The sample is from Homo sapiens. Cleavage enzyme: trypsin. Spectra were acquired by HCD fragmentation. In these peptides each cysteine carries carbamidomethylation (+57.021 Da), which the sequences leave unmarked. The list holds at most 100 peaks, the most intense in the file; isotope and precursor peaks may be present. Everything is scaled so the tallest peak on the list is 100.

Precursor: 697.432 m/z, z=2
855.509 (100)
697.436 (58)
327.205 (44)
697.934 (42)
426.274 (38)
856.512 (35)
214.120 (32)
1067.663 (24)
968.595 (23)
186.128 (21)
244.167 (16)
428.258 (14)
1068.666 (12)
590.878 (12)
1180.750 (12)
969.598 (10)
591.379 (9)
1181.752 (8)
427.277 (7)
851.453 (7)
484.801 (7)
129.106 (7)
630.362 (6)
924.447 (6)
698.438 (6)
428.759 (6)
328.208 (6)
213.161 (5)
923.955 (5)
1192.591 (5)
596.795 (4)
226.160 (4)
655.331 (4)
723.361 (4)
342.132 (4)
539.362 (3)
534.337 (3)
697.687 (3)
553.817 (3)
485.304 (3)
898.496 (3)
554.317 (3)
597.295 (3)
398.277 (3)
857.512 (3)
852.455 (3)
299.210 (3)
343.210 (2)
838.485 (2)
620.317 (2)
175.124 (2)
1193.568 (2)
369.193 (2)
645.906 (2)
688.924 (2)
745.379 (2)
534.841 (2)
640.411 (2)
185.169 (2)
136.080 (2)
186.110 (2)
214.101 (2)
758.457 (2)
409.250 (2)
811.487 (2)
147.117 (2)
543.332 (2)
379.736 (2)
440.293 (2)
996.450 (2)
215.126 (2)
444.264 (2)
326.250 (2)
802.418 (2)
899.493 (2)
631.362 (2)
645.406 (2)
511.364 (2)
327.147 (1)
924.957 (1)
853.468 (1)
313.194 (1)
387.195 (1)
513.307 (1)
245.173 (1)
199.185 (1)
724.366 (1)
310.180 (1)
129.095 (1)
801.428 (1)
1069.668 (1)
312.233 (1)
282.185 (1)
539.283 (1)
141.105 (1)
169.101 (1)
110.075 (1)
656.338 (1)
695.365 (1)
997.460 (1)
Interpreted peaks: y3+ (343.210), y4+ (444.264), y5+ (543.332), y6+ (630.362), y7+ (758.457), y7++ (379.736), y8+ (855.509), y8++ (428.258), y9+ (968.595), y9++ (484.801), y10+ (1067.663), y10++ (534.337), y11+ (1180.750), y11++ (590.878), y12++ (640.411), b2+ (214.120), b3+ (327.205), b4+ (426.274), b5+ (539.362), y8-NH3+ (838.485), b3-NH3+ (310.180), b4-NH3+ (409.250), a3+ (299.210), a4+ (398.277), a5+ (511.364), precursor-NH3++ (688.924), precursor++ (697.436), internal VI (213.161), internal PKSVT (513.307), b2+ iso1 (215.126), b3+ iso1 (328.208), b4+ iso1 (427.277), y8++ iso1 (428.759), y9++ iso1 (485.304), y10++ iso1 (534.841), y11++ iso1 (591.379), y6+ iso1 (631.362), precursor++ iso1 (697.934), precursor++ iso2 (698.438), y8+ iso1 (856.512), y8+ iso2 (857.512), y9+ iso1 (969.598), y10+ iso1 (1068.666), y10+ iso2 (1069.668), y11+ iso1 (1181.752)
Suggested sequence: NVIVIPKSVTPAR (confident, 99%)
Mods: none | Chemical formula: C63H112N18O17 | Monoisotopic mass: 1392.8453 Da